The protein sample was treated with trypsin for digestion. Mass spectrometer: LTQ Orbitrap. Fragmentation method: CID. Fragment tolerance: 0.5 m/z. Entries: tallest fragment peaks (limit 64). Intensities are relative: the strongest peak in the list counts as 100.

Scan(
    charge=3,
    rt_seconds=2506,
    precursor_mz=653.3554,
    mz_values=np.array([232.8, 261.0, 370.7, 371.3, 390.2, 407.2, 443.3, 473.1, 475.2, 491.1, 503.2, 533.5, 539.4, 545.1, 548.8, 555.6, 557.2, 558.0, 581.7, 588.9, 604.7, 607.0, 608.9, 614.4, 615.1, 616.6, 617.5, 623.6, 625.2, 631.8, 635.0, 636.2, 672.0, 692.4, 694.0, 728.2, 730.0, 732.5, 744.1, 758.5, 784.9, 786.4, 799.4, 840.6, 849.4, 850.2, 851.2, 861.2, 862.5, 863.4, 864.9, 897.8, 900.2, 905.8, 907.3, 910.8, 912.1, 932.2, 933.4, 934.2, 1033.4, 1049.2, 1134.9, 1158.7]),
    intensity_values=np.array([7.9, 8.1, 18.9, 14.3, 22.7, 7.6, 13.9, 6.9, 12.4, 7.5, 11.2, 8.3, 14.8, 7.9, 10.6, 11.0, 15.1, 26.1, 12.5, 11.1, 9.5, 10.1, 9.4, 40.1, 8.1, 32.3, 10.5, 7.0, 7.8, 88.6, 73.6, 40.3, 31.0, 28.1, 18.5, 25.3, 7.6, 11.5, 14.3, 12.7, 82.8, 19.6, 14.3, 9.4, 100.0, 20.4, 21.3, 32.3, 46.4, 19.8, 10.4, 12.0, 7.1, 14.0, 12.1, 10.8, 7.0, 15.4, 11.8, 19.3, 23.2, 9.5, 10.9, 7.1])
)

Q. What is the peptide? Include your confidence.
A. M[+15.9949]LEILDIPREM[+15.9949]LPEVK 99%

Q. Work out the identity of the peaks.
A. 732.5 (y6); 861.2 (y7); 558.0 (y9^2); 614.4 (y10^2); 672.0 (y11^2); 784.9 (y13^2); 849.4 (y14^2); 261.0 (b2); 390.2 (b3); 503.2 (b4); 616.6 (b5); 744.1 (b12^2); 840.6 (y14-H2O^2); 475.2 (a4); 617.5 (b5 isotope)

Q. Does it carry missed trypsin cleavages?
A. 1 missed: after R9.

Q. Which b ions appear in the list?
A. b2, b3, b4, b5 and b12.

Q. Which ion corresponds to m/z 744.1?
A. m/z 744.1 is labelled b12^2, which refers to the first 12 residues (MLEILDIPREML), charge 2+.

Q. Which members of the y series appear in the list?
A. y6, y7, y9, y10, y11, y13 and y14.